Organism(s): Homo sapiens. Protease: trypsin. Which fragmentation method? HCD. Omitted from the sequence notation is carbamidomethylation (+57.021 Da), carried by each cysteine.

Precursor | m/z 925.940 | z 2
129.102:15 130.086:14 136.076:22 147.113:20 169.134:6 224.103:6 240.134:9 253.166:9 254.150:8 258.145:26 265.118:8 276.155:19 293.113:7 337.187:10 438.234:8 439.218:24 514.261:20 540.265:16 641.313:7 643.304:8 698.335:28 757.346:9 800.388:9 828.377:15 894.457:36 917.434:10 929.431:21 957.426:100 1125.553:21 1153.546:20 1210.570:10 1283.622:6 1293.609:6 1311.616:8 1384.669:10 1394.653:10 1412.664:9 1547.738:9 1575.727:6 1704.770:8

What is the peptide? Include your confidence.
LREDENAEPVGTTYQ[Deamidated]K
Match confidence: high, 99%

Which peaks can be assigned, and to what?
y1-18 at 129.102; y1-17 at 130.086; imm. Y at 136.076; y1 at 147.113; b2-17 at 253.166; internal PVG at 254.150; y2-18 at 258.145; internal TY at 265.118; y2 at 276.155; internal YQ[Deamidated] at 293.113; y3 at 439.218; b4 at 514.261; y4 at 540.265; y5 at 641.313; b5 at 643.304; y6 at 698.335; b6 at 757.346; a7 at 800.388; b7 at 828.377; y8 at 894.457; prec-17^2+ at 917.434; a8 at 929.431; b8 at 957.426; a10 at 1125.553; b10 at 1153.546; b11 at 1210.570; a12 at 1283.622; b12-18 at 1293.609; b12 at 1311.616; a13 at 1384.669; b13-18 at 1394.653; b13 at 1412.664; a14 at 1547.738; b14 at 1575.727; b15 at 1704.770